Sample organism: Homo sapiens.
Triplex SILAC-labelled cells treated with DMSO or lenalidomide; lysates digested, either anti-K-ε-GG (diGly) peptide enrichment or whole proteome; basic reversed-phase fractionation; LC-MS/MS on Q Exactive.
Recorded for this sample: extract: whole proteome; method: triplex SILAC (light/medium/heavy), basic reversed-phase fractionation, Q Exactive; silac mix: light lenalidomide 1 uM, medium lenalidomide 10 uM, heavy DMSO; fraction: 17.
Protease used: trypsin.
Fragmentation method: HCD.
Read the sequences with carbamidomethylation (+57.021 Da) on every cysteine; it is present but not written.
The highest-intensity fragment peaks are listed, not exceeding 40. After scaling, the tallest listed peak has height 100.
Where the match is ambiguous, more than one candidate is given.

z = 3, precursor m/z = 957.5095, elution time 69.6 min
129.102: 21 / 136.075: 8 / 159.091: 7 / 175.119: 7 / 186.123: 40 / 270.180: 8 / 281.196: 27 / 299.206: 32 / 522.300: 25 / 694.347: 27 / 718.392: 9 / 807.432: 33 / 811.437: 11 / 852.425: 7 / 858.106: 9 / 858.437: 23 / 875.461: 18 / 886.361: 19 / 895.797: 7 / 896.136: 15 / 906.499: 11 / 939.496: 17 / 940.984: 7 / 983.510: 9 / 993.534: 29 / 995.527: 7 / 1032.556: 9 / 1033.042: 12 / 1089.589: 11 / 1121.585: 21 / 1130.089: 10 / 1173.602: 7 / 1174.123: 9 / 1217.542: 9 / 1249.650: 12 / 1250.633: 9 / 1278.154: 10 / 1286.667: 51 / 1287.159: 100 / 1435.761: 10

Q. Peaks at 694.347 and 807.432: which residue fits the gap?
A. The gap comes to 113.085. The residue that fits is leucine or isoleucine (L/I), residue mass 113.084.

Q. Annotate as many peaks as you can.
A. 1287.16 (y22++ isotope), 1286.67 (y22++), 186.12 (b2+), 807.43 (y7+), 299.21 (b3+), 993.53 (y9+), 281.20 (b3-H2O+), 694.35 (y6+), 522.30 (y4+), 858.44 (y22+++ isotope), 1121.59 (y10+), 875.46 (b15++), 939.50 (b16++), 896.14 (y23+++ isotope), 1249.65 (y11+), 811.44 (b14++), 906.50 (y8+), 1278.15 (y22-NH3++), 1435.76 (b13+), 1130.09 (y19++), 718.39 (b13++), 858.11 (y22+++), 1032.56 (b18++), 136.08 (Y immonium), 270.18 (internal VIG), 175.12 (y1+), 159.09 (W immonium), 895.80 (y23+++), 1173.60 (y20++)

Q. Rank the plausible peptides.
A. GKLPESPKRAEEIWQQSVIGDYLAR
Reliability: 99%
Other possibilities: nothing close